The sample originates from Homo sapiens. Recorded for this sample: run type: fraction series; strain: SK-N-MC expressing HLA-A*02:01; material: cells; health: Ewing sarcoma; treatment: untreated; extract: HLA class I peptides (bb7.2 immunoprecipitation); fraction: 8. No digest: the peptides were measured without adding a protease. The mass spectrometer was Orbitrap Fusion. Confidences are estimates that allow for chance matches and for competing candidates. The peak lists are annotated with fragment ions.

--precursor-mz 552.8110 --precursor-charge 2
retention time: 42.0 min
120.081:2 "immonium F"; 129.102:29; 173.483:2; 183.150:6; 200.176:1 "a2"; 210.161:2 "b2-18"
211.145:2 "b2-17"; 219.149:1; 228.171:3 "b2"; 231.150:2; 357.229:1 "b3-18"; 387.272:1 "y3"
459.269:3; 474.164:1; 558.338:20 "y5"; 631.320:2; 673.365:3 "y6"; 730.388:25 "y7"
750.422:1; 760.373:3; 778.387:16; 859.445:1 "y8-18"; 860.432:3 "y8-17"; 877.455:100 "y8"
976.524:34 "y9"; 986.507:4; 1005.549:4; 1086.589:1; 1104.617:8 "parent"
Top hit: KVFGDGNLRV (99%)
Mods: none | Precursor error: -1.2 ppm | Matched intensity: 73% | Backbone bonds with an ion: 6 of 9 | From protein: E3 ubiquitin-protein ligase MIB2 (MIB2, Q96AX9)